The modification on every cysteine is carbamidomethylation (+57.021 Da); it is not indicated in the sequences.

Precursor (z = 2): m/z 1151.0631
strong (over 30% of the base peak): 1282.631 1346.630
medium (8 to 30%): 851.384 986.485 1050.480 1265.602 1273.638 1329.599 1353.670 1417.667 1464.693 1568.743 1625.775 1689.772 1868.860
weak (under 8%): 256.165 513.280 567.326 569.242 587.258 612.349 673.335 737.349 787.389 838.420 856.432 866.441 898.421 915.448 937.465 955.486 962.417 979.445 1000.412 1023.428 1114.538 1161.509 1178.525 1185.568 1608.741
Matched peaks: 737.349 y6, 851.384 y7 +N, 979.445 y8 +Q, 1050.480 y9 +A, 1178.525 y10 +Q, 1346.630 y12 +PA, 1417.667 y13 +A, 1689.772 y16 +GSQ, 256.165 b3 +VGV, 612.349 b6 +IGW, 955.486 b10, 787.389 y7-CH4SO, 915.448 y8-CH4SO, 962.417 y8-NH3, 986.485 y9-CH4SO, 1114.538 y10-CH4SO, 1161.509 y10-NH3, 1282.631 y12-CH4SO, 1329.599 y12-NH3, 1353.670 y13-CH4SO, 1625.775 y16-CH4SO, 866.441 b9-H2O
Match: VGVIGWGSQAPAQAQNM(ox)QDSLK (0.90)
Mods: oxidation on M17
Molecular formula: C98H157N29O33S
Precursor mass error: -4.5 ppm
Bonds covered: 9 of 21
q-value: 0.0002
From protein: Acetohydroxy-acid reductoisomerase (PPAR00522_LOCUS1196, A0A7S0UNF4)
Residues whose order the peaks leave open: V1-V3, I4-W6, G7-Q9, P11-A12, M17-K22

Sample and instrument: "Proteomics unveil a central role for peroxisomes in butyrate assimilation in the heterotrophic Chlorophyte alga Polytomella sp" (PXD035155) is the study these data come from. The sample was obtained from Polytomella sp. SAG 198.80. Conditions of this sample: strain: SAG 198.80; material: cells; medium: HBP medium with butyrate (1 gC/L); time: exponential growth phase. The proteins underwent trypsin digestion. The spectra were recorded on Q Exactive HF.